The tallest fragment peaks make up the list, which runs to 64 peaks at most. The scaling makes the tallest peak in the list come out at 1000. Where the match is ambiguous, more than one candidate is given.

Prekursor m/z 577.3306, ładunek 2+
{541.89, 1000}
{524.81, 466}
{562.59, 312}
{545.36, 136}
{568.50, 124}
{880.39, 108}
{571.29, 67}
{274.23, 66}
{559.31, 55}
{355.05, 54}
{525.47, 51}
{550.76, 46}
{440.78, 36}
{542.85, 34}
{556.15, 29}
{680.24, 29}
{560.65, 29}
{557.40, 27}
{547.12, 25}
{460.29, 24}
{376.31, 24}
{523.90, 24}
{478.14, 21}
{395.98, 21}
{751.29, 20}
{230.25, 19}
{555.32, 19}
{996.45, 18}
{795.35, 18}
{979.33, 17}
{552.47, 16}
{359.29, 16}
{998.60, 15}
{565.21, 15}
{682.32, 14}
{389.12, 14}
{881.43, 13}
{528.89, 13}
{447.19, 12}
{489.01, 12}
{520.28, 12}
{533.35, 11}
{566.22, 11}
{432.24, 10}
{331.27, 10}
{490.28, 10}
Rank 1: (+229.16)-ELHAAEVR (0.99)
Modified residues: a TMT 6/10/11-plex tag on the N-terminus | Formula: C47[13C]4H85N14[15N]O15 | Monoisotopic mass: 1152.6454 Da | Intensity explained: 17% | Bonds covered: 4 of 7 | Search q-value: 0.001
Explained peaks: y2 +VR (274.23), y5 +AAE (545.36), b4 (680.24), b5++ +A (376.31), b6 +E (880.39), b6++ (440.78), p-H2O++ (568.50), b6 13C (881.43)

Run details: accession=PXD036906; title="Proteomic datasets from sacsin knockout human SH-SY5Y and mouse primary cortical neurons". The analysed material came from Mus musculus. The digesting enzyme was trypsin. The data were collected using CID fragmentation. Fragments were measured at unit resolution, so match them within 0.5 m/z.